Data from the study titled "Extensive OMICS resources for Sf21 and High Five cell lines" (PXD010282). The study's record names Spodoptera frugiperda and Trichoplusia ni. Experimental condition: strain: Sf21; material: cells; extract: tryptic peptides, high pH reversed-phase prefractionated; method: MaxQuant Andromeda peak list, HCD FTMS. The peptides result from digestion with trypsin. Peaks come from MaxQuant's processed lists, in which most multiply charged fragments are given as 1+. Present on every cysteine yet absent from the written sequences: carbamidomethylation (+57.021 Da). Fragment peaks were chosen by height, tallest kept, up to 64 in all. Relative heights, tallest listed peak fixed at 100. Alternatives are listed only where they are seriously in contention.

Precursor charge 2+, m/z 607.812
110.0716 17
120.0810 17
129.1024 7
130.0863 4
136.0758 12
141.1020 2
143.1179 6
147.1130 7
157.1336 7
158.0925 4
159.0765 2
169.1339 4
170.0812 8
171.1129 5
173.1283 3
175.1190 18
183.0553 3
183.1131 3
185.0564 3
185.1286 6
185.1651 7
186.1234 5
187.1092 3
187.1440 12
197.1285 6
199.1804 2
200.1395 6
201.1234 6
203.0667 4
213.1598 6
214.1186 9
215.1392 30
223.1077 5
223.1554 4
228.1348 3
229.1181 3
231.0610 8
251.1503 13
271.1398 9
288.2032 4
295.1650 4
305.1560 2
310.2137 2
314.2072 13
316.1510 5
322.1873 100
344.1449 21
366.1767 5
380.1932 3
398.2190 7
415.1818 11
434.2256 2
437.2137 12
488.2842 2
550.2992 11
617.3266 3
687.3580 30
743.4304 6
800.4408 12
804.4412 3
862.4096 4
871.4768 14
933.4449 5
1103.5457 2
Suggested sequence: DDIALHLN[Deamidated]FR
Confidence: firm, 99%
PTMs: deamidation on N8; Elemental formula: C54H83N15O17; Theoretical neutral mass: 1213.6091 Da; Explained intensity: 58%; Backbone bonds with an ion: 8 of 9; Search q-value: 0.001; Precursor neutral mass: 1213.609 Da
Marked peaks: immonium H = 110.0716; immonium F = 120.0810; int(IA-CO) = 157.1336; y1-NH3 = 158.0925; y1 = 175.1190; int(IA) = 185.1286; int(DI-CO) = 201.1234; a2 = 203.0667; int(LH-CO) = 223.1554; int(DI) = 229.1181; b2 = 231.0610; int(LH) = 251.1503; a3 = 316.1510; y2 = 322.1873; b3 = 344.1449; int(HLN[Deamidated]) = 366.1767; b4 = 415.1818; y3 = 437.2137; y4 = 550.2992; y5 = 687.3580; y6 = 800.4408; y7 = 871.4768